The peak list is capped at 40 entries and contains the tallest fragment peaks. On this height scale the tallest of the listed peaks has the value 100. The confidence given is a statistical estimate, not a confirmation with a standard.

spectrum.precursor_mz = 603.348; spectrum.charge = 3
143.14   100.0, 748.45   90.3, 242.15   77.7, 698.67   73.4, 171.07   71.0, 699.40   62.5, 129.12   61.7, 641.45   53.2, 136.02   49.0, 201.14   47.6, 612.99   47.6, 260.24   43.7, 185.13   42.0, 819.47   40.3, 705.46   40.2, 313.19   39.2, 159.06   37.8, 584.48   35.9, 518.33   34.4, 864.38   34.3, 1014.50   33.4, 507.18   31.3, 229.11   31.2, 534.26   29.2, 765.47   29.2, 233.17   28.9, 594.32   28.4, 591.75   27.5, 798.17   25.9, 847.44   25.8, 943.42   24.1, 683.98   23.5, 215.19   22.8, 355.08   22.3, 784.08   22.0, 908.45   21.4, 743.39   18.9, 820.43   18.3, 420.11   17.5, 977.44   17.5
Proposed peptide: AVAAVN[+0.9840]GPIAQALIGKDAK
Chance of being right: 0.50
Not ruled out: AVAAVN[+0.9840]GPIAQAILGKDAK (confidence 0.50)
Observed mass: 1807.022 Da
Fragment ions, taking the likeliest candidate: 518.33 y5, 943.42 y9, 1014.50 y10, 612.99 y12²⁺, 641.45 y13²⁺, 698.67 y14²⁺, 748.45 y15²⁺, 784.08 y16²⁺, 819.47 y17²⁺, 171.07 b2, 242.15 b3, 313.19 b4, 129.12 y1-H2O, 847.44 b10-H2O, 143.14 a2

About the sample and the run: The proteins were cleaved with trypsin. The spectra come from Orbitrap Fusion, and fragmentation was by HCD. Expect fragment mass errors of up to 0.5 m/z.